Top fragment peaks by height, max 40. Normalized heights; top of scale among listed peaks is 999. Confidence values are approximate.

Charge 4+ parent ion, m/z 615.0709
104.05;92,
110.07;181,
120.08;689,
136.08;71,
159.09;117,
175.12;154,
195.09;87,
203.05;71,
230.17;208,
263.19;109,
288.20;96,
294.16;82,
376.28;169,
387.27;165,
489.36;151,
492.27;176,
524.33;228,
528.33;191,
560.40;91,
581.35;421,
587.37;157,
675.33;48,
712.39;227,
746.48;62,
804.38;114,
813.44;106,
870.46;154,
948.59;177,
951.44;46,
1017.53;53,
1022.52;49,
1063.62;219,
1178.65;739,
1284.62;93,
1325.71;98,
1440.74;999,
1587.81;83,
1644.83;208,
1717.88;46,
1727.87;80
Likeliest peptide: [TMT6plex]-FDVK[TMT6plex]DDFDFGTMGHVIR (confidence 99%)
PTMs: a TMT 6/10/11-plex tag on the N-terminus and a TMT 6/10/11-plex tag on K4; Molecular formula: C106[13C]8H171N25[15N]2O31S; Share of listed intensity explained: 78%; Bonds covered: 14 of 16; Protein match: NAD(P) transhydrogenase, mitochondrial (NNT, Q13423); Position in protein: 408-424; Taxon: Homo sapiens; Residues whose order the peaks leave open: F1-D2, V3-K4
Ion assignments: 175.12 y1+, 288.20 y2+, 387.27 y3+, 524.33 y4+, 581.35 y5+, 712.39 y6+, 813.44 y7+, 870.46 y8+, 1017.53 y9+, 492.27 b2+, 948.59 b4+, 1063.62 b5+, 1178.65 b6+, 1325.71 b7+, 1440.74 b8+, 1587.81 b9+, 1644.83 b10+, 1727.87 b11-H2O+, 195.09 int(GH), 294.16 int(GHV), 104.05 M immonium, 110.07 H immonium, 120.08 F immonium, 230.17 tag ion

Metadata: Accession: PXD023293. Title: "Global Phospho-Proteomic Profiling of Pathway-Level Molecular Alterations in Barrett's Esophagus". The sample comes from Homo sapiens. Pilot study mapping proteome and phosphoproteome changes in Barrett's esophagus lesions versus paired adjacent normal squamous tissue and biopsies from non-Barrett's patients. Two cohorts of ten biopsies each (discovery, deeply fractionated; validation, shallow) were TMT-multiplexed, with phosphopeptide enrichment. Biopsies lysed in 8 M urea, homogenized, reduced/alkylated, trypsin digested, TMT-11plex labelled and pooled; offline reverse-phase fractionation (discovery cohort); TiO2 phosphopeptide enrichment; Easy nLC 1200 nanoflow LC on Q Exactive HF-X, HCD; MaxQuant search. Conditions of this sample: material: esophageal biopsy; multiplexed: Barrett's esophagus, paired adjacent normal and non-Barrett's control biopsies. Protease used: trypsin. MS used: Q Exactive HF-X. Multiply charged fragments may be listed at their singly charged m/z, since the data were charge-deconvoluted.